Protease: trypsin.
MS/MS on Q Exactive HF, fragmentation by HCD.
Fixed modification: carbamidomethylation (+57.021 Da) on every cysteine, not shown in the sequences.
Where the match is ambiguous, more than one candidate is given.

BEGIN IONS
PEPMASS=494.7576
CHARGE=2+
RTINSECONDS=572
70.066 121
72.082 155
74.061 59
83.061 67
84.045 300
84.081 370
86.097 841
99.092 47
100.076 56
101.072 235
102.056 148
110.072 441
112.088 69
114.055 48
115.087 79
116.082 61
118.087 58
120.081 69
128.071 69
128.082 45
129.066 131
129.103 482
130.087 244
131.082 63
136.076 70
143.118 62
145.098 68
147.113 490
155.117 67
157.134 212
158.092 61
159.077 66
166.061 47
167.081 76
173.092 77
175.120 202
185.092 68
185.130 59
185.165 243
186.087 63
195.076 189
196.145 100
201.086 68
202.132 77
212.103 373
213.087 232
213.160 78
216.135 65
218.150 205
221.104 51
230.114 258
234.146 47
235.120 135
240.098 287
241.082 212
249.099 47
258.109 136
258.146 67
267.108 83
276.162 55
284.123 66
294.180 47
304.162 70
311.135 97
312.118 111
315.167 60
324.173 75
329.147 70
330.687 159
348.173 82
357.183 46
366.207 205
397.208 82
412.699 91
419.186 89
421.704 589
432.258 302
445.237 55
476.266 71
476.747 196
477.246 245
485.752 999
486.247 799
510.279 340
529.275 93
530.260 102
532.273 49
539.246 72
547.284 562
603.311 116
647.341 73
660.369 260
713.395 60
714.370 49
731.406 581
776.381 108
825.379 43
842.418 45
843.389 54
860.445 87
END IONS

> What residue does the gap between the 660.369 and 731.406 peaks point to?
Subtraction gives 71.037, which matches the residue mass of alanine (A) (71.037).

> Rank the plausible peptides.
* QEAIDREK (firm)

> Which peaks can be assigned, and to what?
- 147.11: y1
- 432.26: y3
- 547.28: y4
- 660.37: y5
- 330.69: y5(2+)
- 731.41: y6
- 366.21: y6(2+)
- 860.45: y7
- 258.11: b2
- 329.15: b3
- 357.18: b6(2+)
- 421.70: b7(2+)
- 129.10: y1-18
- 130.09: y1-17
- 258.15: y2-18
- 529.28: y4-18
- 530.26: y4-17
- 713.40: y6-18
- 240.10: b2-18
- 241.08: b2-17
- 311.14: b3-18
- 312.12: b3-17
- 539.25: b5-18
- 825.38: b7-17
- 412.70: b7-18(2+)
- 101.07: a1
- 230.11: a2
- 485.75: p-18(2+)
- 486.25: p-17(2+)
- 157.13: internal-AI-28
- 173.09: internal-EA-28
- 185.13: internal-AI
- 201.09: internal-EA
- 84.05: immonium E-18
- 84.08: immonium K-17
- 86.10: immonium L/I
- 102.06: immonium E
- 112.09: immonium R-17

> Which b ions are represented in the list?
b2, b3, b6 and b7.